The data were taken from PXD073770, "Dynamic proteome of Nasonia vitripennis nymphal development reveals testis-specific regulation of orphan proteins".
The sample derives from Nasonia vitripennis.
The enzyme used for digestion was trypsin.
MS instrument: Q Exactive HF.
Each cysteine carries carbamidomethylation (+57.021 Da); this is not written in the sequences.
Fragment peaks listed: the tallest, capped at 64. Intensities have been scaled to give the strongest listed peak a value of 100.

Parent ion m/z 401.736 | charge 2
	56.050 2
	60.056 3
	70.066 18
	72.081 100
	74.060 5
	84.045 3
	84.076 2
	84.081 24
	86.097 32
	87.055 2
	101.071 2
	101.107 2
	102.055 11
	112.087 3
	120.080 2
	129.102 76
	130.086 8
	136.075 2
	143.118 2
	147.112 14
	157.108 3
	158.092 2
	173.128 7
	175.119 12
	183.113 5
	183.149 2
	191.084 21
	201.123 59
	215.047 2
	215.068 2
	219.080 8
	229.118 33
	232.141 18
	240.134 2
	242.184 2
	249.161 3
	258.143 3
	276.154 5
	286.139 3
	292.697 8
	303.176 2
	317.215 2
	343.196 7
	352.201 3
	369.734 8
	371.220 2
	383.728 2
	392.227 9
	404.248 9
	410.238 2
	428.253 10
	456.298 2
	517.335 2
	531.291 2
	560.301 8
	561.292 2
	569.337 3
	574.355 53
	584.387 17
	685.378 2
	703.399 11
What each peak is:
m/z 72.081: Imm-V
m/z 84.045: Imm-E-18
m/z 84.081: Imm-K-17
m/z 86.097: Imm-L/I
m/z 101.107: Imm-K
m/z 102.055: Imm-E
m/z 129.102: y1-18
m/z 130.086: y1-17
m/z 147.112: y1
m/z 201.123: a2
m/z 229.118: b2
m/z 242.184: internal LK
m/z 258.143: a3
m/z 276.154: y2
m/z 286.139: b3
m/z 343.196: y6-18(2+)
m/z 352.201: y6(2+)
m/z 404.248: y3
m/z 428.253: internal EGLK
m/z 517.335: y4
m/z 574.355: y5
m/z 685.378: y6-18
m/z 703.399: y6
Best match: VEGLKEK - 99%
Bond coverage: 6 of 6
Residues whose order the peaks leave open: none